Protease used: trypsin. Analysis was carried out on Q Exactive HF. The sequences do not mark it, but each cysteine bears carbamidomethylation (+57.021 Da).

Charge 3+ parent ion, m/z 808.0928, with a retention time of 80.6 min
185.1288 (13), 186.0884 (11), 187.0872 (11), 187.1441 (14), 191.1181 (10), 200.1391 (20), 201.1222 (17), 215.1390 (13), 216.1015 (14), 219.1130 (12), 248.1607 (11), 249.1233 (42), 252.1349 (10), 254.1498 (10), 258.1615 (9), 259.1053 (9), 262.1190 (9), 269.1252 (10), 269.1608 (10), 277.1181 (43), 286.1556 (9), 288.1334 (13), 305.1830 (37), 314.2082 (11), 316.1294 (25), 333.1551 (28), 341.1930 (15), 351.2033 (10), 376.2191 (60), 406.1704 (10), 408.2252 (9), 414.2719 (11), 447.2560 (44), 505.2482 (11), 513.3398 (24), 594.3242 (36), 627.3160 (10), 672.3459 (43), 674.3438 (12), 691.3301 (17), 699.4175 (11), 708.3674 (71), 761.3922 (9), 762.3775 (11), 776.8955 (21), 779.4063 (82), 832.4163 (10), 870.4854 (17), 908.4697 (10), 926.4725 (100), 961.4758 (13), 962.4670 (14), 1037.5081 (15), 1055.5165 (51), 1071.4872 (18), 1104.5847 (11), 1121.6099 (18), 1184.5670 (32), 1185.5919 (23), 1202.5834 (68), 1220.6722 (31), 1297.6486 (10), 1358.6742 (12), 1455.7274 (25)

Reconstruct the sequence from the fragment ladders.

At charge 3+, a precursor m/z of 808.0928 gives a neutral mass of 2421.257 Da.

y-ion ladder, read starting at the C-terminus, from H2O plus a proton (19.018):
y2 248.1607: +229.1429 = a gap that fits K + T (order open)
y3 305.1830: +57.0223 = G
y4 376.2191: +71.0361 = A
y5 447.2560: +71.0369 = A
y6 594.3242: +147.0682 = F
y7 708.3674: +114.0432 = N
y8 779.4063: +71.0389 = A
y9 926.4725: +147.0662 = F
y10 1055.5165: +129.0440 = E
y11 1202.5834: +147.0669 = F
y(n) 1358.6742: +156.0908 = a gap that fits R, or G + V (order open)
y(n) 1455.7274: +97.0532 = P
Remainder from the last y ion to MH+: 966.54 = a gap of unknown composition

Here is the b series, read from the N-terminus and starting from a proton (1.007):
b2 200.1391: +199.1318 = a gap that fits A + K (order open)
b4 414.2719: +214.1328 = a gap that fits L/I + T (order open)
b5 513.3398: +99.0679 = V
b6 699.4175: +186.0777 = W
b8 870.4854: +171.0679 = a gap that fits G + N (order open)
b(n) 1121.6099: +251.1245 = a gap of unknown composition
b(n) 1220.6722: +99.0623 = V

Across the two ladders, b 870.4854 to the complement of y 1455.7274: 97.06 = P
Across the two ladders, b 1121.6099 to the complement of y 1358.6742: 57.01 = G

Putting the steps together: [gap 199.1318][gap 214.1328]VW[gap 171.0679]PPGVFEFANFAAG[gap 229.1429]. This is not a full sequence.

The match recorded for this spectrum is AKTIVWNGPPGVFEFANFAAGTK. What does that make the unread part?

199.1318 = AK (calculated 199.132)
214.1328 = TI (calculated 214.132)
171.0679 = NG (calculated 171.064)
229.1429 = TK (calculated 229.143)
Its calculated mass is 2421.248 Da, and the precursor gives 2421.257.

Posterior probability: 99%
Fragment ions: [(248.16, "y2"), (305.18, "y3"), (376.22, "y4"), (447.26, "y5"), (594.32, "y6"), (708.37, "y7"), (779.41, "y8"), (926.47, "y9"), (1055.52, "y10"), (1202.58, "y11"), (1358.67, "y13"), (1455.73, "y14"), (776.90, "y15^2+"), (200.14, "b2"), (414.27, "b4"), (513.34, "b5"), (699.42, "b6"), (870.49, "b8"), (1121.61, "b11"), (1220.67, "b12"), (761.39, "y8-H2O"), (762.38, "y8-NH3"), (908.47, "y9-H2O"), (1037.51, "y10-H2O"), (1184.57, "y11-H2O"), (1104.58, "b11-NH3"), (186.09, "internal AN"), (187.14, "internal TI-CO"), (191.12, "internal FA-CO"), (215.14, "internal TI"), (219.11, "internal FA"), (249.12, "internal FE-CO"), (252.13, "internal GPP"), (254.15, "internal PGV"), (258.16, "internal VW-CO"), (259.11, "internal FE-H2O"), (262.12, "internal NF"), (269.13, "internal NGP"), (277.12, "internal FE"), (286.16, "internal VW"), (314.21, "internal TIV"), (333.16, "internal FAN"), (351.20, "internal PPGV"), (627.32, "internal PPGVFE")]